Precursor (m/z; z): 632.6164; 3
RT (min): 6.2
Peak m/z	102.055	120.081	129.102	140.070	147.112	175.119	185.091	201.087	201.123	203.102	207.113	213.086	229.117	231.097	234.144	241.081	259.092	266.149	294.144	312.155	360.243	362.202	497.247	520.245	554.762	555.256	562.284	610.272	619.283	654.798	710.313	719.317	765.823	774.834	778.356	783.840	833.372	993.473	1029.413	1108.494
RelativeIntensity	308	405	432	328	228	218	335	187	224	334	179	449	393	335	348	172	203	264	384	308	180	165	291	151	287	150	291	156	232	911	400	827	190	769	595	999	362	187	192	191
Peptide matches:
  ETVEEAEDSKSEAEQSK - 99%
Mods: none; Chemical formula: C75H122N20O37; Theoretical neutral mass: 1894.8280 Da; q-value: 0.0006; Stretches of unproven order: E1-T2, S9-K10, S11-E12, A13-E14
Explained peaks: [(102.055, "a1"), (129.102, "y1-H2O"), (147.112, "y1"), (201.087, "EA internal"), (201.123, "TV internal"), (203.102, "a2"), (213.086, "b2-H2O"), (229.117, "VE internal"), (231.097, "b2"), (234.144, "y2"), (241.081, "EE-H2O internal"), (259.092, "EE internal"), (312.155, "b3-H2O"), (362.202, "y3"), (497.247, "y9²⁺"), (554.762, "y10²⁺"), (562.284, "y5"), (610.272, "y11-H2O²⁺"), (619.283, "y11²⁺"), (654.798, "y12²⁺"), (710.313, "y13-H2O²⁺"), (719.317, "y13²⁺"), (774.834, "y14-H2O²⁺"), (778.356, "y7"), (783.840, "y14²⁺"), (833.372, "y15²⁺"), (993.473, "y9"), (1108.494, "y10")]

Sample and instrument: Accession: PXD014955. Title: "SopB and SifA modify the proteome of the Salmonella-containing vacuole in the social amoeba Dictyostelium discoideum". The study's record names Dictyostelium discoideum and Salmonella enterica subsp. enterica serovar Typhimurium str. 14028S. Vacuole-enriched fractions run on NuPAGE 4-12% gel, each lane cut into 10 slices, reduced, alkylated, in-gel trypsin digestion, C18 desalting; nano-LC (EASY-nLC 1000, 15 cm C18, 30 min gradient) on Q Exactive Plus, DDA top-10 HCD. Recorded for this sample: fraction: gel slice 1. Proteins were cut into peptides with trypsin. Acquired with HCD fragmentation.